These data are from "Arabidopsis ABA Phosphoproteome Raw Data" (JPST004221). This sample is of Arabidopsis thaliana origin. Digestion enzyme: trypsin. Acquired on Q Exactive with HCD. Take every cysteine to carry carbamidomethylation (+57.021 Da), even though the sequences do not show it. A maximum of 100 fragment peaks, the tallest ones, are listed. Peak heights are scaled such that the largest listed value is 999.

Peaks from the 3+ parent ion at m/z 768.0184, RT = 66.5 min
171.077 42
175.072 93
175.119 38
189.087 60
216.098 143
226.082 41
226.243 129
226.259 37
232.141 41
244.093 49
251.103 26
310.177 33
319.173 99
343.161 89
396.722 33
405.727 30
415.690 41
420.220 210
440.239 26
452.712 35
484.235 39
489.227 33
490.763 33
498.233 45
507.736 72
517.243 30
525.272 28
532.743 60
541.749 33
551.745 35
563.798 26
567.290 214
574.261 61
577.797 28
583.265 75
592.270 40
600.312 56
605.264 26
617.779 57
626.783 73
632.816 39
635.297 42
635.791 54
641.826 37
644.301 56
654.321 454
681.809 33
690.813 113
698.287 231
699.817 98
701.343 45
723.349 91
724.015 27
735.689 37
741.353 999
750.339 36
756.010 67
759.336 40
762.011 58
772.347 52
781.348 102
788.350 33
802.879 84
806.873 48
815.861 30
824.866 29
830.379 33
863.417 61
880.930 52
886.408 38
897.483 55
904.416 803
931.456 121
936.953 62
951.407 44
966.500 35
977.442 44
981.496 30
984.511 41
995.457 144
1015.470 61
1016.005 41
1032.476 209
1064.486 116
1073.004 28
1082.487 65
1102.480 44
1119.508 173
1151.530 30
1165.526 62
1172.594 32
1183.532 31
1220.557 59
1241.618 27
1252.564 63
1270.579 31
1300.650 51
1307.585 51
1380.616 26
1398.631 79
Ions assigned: y7 (741.353), y8 (904.416), y6 (654.321), b6 (698.287), y5 (567.290), y4 (420.220), y9 (1032.476), y10 (1119.508), b9 (995.457), int SQ (216.098), y17++ (931.456), b13-H2O++ (690.813), b14++ (781.348), y3 (319.173), b13++ (699.817), b2 (175.072), y7-H2O (723.349), b4-H3PO4 (343.161), y15++ (802.879), b13 (1398.631), b11-H2O++ (583.265), b12-H2O++ (626.783), y9-H2O++ (507.736), b10 (1082.487), b12-H2O (1252.564), b11-H2O (1165.526), b20-H3PO4++ (1015.470), int ST (189.087), b10-H2O++ (532.743), y11 (1220.557), prec-H2O+++ (762.011), b6-H3PO4 (600.312), b9-H3PO4 (897.483), b12++ (635.791), y16++ (880.930), b14-H2O++ (772.347), y12 (1307.585), b13-H3PO4 (1300.650), b3-H3PO4 (244.093), b9++ (498.233), b9-H2O (977.442), y10-NH3 (1102.480), int ST-H2O (171.077), y2 (232.141), b10-H3PO4 (984.511), b11++ (592.270), y8-H2O (886.408), y1 (175.119), y10-NH3++ (551.745), y8++ (452.712), b10++ (541.749), b9-H2O++ (489.227), b12-H3PO4 (1172.594), b11 (1183.532), b12 (1270.579), b15-H2O++ (815.861), b15++ (824.866), b13-H2O (1380.616), int YS (251.103)
Suggested sequence: SSS(ph)VTRPSISTSQYSSFTSGR
Certainty: good
Also possible: SS(ph)SVTRPSISTSQYSSFTSGR - speculative
These differ only in where the modification sits.
Chemical formula: C92H149N28O39P; Matched intensity: 79%; Stretches of unproven order: S3-V4, P7-I9